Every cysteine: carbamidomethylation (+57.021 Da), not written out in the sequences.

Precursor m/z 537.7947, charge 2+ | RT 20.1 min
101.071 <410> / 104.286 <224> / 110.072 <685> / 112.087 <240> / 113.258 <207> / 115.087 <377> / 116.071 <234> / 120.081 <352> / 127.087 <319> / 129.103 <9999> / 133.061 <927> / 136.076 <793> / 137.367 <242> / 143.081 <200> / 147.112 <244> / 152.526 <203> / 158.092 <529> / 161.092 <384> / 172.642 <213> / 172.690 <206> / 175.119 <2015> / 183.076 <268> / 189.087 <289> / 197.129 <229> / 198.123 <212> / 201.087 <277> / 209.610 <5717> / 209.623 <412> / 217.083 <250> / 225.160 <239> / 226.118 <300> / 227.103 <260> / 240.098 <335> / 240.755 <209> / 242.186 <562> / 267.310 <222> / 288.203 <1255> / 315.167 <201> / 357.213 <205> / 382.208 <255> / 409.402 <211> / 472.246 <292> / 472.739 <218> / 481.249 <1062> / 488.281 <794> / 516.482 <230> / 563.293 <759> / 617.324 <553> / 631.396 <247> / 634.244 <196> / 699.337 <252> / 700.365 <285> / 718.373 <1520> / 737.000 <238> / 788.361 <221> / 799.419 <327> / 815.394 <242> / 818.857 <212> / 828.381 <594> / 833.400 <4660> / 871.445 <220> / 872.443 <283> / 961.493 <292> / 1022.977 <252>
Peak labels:
y1 +R	175.119
y2 +L	288.203
y4 +AE	488.281
y5 +E	617.324
y6 +T	718.373
y7 +D	833.400
y8 +K	961.493
y8++	481.249
b2 +LK	242.186
b3 +D	357.213
y1-NH3	158.092
y6-H2O	700.365
y7-H2O	815.394
y8-H2O++	472.246
y8-NH3++	472.739
b2-NH3	225.160
imm R-NH3	112.087
Peptide call: LKDTEAELR (prob. 99%)
Calculated mass: 1073.5717 Da; Backbone bonds with an ion: 7 of 8; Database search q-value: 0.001; Protein: Endoplasmic reticulum transmembrane protein (BOX15_Mlig023493g1, A0A267E7D0); Protein positions: 186-194; Species: Macrostomum lignano; Measured neutral mass: 1073.575 Da

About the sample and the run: Organism(s): Macrostomum lignano. Sample details: strain: DV1. Protease for the digest: trypsin. Instrument and fragmentation method: Q Exactive, HCD.